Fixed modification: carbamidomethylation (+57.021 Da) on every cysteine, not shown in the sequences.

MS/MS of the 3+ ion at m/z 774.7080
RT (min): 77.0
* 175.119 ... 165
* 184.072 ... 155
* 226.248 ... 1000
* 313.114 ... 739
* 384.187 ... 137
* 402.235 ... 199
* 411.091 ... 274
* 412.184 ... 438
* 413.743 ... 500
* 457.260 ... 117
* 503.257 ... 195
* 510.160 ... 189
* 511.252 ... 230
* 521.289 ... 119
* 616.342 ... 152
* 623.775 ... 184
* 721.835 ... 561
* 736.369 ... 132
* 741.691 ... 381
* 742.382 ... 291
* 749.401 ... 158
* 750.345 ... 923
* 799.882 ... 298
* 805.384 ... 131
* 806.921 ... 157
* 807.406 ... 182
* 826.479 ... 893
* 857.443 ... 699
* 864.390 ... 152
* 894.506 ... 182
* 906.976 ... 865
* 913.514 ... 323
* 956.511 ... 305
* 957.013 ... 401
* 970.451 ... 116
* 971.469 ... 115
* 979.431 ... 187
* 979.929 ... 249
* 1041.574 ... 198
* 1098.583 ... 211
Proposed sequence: S[Phospho]NEVVTDGDKVNASPLLVNDR [0.99]
Elemental formula: C93H157N28O39P
Intensity explained: 56%
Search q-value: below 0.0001
Source protein: Phosphatidate cytidylyltransferase 1 (CDS1, O04928)
Protein's organism: Arabidopsis thaliana
Residues the ladder does not order: S1-E3, G8-V11, N12-A13, P15-L16, V18-D20
Matched peaks:
ion	m/z
y1	175.119
y4	503.257
y5	616.342
y7	826.479
y7++	413.743
y8	913.514
y8++	457.260
y10	1098.583
y14++	749.401
y15++	806.921
y16++	857.443
y17++	906.976
y18++	956.511
b3	411.091
b4	510.160
b2-H3PO4	184.072
b3-H3PO4	313.114
b4-H3PO4	412.184
b5-H3PO4	511.252
y18++ 13C	957.013

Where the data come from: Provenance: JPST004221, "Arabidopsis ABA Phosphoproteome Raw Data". The biological source of the sample is Arabidopsis thaliana. Sample details: strain: Col-0; genotype: wild type; material: root; treatment: abscisic acid (ABA); dose: 50 µM; time: 0 min; extract: phosphopeptide enrichment (HAMMOC). The sample was digested using trypsin. The instrument in this experiment was Q Exactive; ions were fragmented by HCD.